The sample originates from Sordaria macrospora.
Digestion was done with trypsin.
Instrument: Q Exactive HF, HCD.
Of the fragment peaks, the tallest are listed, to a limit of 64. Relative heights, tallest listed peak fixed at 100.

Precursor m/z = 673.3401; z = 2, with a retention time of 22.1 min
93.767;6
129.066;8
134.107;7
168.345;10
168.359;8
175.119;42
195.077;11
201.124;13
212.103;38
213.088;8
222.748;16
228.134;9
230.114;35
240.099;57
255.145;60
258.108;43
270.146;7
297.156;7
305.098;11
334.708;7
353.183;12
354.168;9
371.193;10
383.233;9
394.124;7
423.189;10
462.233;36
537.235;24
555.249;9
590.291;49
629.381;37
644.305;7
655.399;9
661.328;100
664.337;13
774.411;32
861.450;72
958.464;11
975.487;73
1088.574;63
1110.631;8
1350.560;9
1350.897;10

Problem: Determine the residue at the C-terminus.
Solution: Arginine [R].

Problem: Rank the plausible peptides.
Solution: QELNSLAQSAER (prob. 99%)

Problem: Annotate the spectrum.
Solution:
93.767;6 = none
129.066;8 = none
134.107;7 = none
168.345;10 = none
168.359;8 = none
175.119;42 = y1
195.077;11 = none
201.124;13 = int. SL
212.103;38 = none
213.088;8 = none
222.748;16 = none
228.134;9 = int. LN
230.114;35 = a2
240.099;57 = b2-18
255.145;60 = none
258.108;43 = b2
270.146;7 = none
297.156;7 = none
305.098;11 = none
334.708;7 = none
353.183;12 = b3-18
354.168;9 = b3-17
371.193;10 = b3
383.233;9 = none
394.124;7 = none
423.189;10 = none
462.233;36 = y4
537.235;24 = none
555.249;9 = none
590.291;49 = y5
629.381;37 = none
644.305;7 = y6-17
655.399;9 = none
661.328;100 = y6
664.337;13 = parent-18(2+)
774.411;32 = y7
861.450;72 = y8
958.464;11 = y9-17
975.487;73 = y9
1088.574;63 = y10
1110.631;8 = none
1350.560;9 = none
1350.897;10 = none

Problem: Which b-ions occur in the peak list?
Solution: b2 and b3.

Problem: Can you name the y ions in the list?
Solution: y1, y4, y5, y6, y7, y8, y9 and y10.